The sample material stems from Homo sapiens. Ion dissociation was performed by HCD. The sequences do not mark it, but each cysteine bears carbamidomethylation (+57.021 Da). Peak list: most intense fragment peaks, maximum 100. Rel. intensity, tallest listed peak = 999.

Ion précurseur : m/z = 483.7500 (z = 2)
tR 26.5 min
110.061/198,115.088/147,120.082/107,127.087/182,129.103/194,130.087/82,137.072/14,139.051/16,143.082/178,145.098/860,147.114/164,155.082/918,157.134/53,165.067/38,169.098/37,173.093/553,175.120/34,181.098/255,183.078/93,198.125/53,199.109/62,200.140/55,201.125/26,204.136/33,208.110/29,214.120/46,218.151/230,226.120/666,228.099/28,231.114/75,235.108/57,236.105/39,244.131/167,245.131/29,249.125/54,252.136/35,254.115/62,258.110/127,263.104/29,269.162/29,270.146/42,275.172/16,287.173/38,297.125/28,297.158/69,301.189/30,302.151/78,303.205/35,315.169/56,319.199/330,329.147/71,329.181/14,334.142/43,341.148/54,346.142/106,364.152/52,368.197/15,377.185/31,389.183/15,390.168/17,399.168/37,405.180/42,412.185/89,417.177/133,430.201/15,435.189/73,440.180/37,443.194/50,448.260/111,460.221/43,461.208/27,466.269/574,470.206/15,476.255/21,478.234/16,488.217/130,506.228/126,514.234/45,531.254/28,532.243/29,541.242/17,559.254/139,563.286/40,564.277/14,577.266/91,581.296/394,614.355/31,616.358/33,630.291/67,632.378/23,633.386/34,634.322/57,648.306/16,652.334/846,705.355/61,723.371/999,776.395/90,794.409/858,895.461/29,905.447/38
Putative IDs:
* ATAAADFTAK, 0.99
Modified residues: none; Theoretical neutral mass: 965.4818 Da; Matched intensity: 77%; Backbone bonds with an ion: 9 of 9; Protein: Serine-threonine kinase receptor-associated protein (STRAP, Q9Y3F4); Protein's organism: Homo sapiens
Ions assigned:
147.114: y1
218.151: y2
319.199: y3
466.269: y4
581.296: y5
652.334: y6
723.371: y7
794.409: y8
895.461: y9
173.093: b2
244.131: b3
315.169: b4
648.306: b7
129.103: y1-H2O
130.087: y1-NH3
200.140: y2-H2O
201.125: y2-NH3
301.189: y3-H2O
448.260: y4-H2O
563.286: y5-H2O
634.322: y6-H2O
705.355: y7-H2O
776.395: y8-H2O
155.082: b2-H2O
226.120: b3-H2O
297.158: b4-H2O
368.197: b5-H2O
630.291: b7-H2O
145.098: a2
287.173: a4
115.088: internal AA-CO
143.082: internal AA
214.120: internal AAA
231.114: internal FT-H2O
235.108: internal DF-CO
249.125: internal FT
258.110: internal AAD
263.104: internal DF
329.147: internal AAAD
334.142: internal ADF
346.142: internal DFT-H2O
364.152: internal DFT
405.180: internal AADF
435.189: internal ADFT
120.082: immonium F